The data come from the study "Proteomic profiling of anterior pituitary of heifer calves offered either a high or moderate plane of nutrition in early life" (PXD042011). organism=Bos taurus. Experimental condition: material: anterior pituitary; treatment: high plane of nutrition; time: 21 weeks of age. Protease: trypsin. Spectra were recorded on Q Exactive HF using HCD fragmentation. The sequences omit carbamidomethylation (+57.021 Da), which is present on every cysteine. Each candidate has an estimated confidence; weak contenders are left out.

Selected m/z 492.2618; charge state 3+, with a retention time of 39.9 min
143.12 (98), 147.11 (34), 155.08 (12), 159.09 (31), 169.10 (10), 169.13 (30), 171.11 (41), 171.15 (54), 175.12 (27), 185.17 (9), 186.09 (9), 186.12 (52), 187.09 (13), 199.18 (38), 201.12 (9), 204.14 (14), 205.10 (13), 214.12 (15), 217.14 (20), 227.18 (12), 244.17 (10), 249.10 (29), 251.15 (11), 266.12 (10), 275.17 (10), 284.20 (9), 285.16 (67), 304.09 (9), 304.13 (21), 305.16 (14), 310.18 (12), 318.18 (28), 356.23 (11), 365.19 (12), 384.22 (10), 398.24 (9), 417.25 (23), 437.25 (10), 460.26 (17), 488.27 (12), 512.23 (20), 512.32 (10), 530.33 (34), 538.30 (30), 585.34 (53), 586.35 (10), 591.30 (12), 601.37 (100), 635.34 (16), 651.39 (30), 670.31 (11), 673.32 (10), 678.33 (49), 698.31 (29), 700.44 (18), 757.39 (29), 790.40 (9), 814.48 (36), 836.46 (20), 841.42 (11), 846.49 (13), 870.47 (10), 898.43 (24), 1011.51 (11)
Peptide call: VVQHLGPATDFYK
P(correct): 0.90
Formula: C69H103N17O19 | Calculated monoisotopic mass: 1473.7616 Da | Precursor error: +1.3 ppm | Protein: SEC24 homolog B, COPII coat complex component (SEC24B, E1BPR4) | Precursor neutral mass: 1473.764 Da
Ion assignments:
143.12 98 ?
147.11 34 y1
155.08 12 ?
159.09 31 ?
169.10 10 ?
169.13 30 ?
171.11 41 ?
171.15 54 a2
175.12 27 ?
185.17 9 ?
186.09 9 ?
186.12 52 ?
187.09 13 ?
199.18 38 ?
201.12 9 ?
204.14 14 ?
205.10 13 ?
214.12 15 ?
217.14 20 ?
227.18 12 ?
244.17 10 ?
249.10 29 ?
251.15 11 ?
266.12 10 ?
275.17 10 ?
284.20 9 ?
285.16 67 ?
304.09 9 ?
304.13 21 ?
305.16 14 ?
310.18 12 y2
318.18 28 ?
356.23 11 ?
365.19 12 ?
384.22 10 ?
398.24 9 ?
417.25 23 ?
437.25 10 ?
460.26 17 ?
488.27 12 ?
512.23 20 ?
512.32 10 ?
530.33 34 ?
538.30 30 ?
585.34 53 ?
586.35 10 ?
591.30 12 ?
601.37 100 ?
635.34 16 ?
651.39 30 ?
670.31 11 ?
673.32 10 y5
678.33 49 ?
698.31 29 ?
700.44 18 ?
757.39 29 ?
790.40 9 ?
814.48 36 ?
836.46 20 ?
841.42 11 y7
846.49 13 ?
870.47 10 ?
898.43 24 y8
1011.51 11 y9
Looks chimeric with: GINVALVNGK [z=2] - b2 171.11, y2 204.14, b3 285.16, y3 318.18, b4 384.22, y4 417.25, y5 530.33, y6 601.37, y7 700.44, y8 814.48